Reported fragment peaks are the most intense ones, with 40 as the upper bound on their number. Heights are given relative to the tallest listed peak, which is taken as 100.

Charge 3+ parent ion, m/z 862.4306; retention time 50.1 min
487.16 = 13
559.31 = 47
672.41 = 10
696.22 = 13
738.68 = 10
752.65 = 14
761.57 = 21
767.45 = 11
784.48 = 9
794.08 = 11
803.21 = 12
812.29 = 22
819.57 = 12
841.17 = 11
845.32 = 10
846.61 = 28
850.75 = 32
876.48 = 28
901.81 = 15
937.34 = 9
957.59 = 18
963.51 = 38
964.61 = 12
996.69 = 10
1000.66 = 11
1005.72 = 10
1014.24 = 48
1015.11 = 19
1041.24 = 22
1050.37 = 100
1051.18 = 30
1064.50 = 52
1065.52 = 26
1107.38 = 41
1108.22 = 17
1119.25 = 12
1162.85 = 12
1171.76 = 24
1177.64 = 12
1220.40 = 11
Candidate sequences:
  NEENPEASKPAQLLTSGM(+15.99)IPLSDK: 0.99
Mass error: +0.4 ppm | Intensity explained: 75% | Bonds covered: 15 of 23 | Residues the ladder does not order: N1-E2, P5-E6, S8-K9, P10-L13, P20-L21, S22-D23
Ions assigned:
487.16 = 13 b4
559.31 = 47 y5
672.41 = 10 y6
696.22 = 13 b6-NH3
738.68 = 10 y21+++
752.65 = 14 ?
761.57 = 21 b14++
767.45 = 11 ?
784.48 = 9 ?
794.08 = 11 y15++
803.21 = 12 ?
812.29 = 22 ?
819.57 = 12 y7
841.17 = 11 ?
845.32 = 10 ?
846.61 = 28 b16-H2O++
850.75 = 32 ?
876.48 = 28 y8
901.81 = 15 y17++
937.34 = 9 y18++
957.59 = 18 b18++
963.51 = 38 y9
964.61 = 12 y9 isotope
996.69 = 10 ?
1000.66 = 11 ?
1005.72 = 10 ?
1014.24 = 48 b19++
1015.11 = 19 ?
1041.24 = 22 y20-H2O++
1050.37 = 100 y20++
1051.18 = 30 ?
1064.50 = 52 y10
1065.52 = 26 y10 isotope
1107.38 = 41 y21++
1108.22 = 17 ?
1119.25 = 12 b21++
1162.85 = 12 b22++ or y22-H2O++
1171.76 = 24 y22++
1177.64 = 12 y11
1220.40 = 11 b23++

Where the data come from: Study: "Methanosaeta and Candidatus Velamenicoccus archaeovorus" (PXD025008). The digesting enzyme was trypsin. How were the spectra acquired? On LTQ Orbitrap Velos, using CID. Fragments were measured at unit resolution, so match them within 0.5 m/z.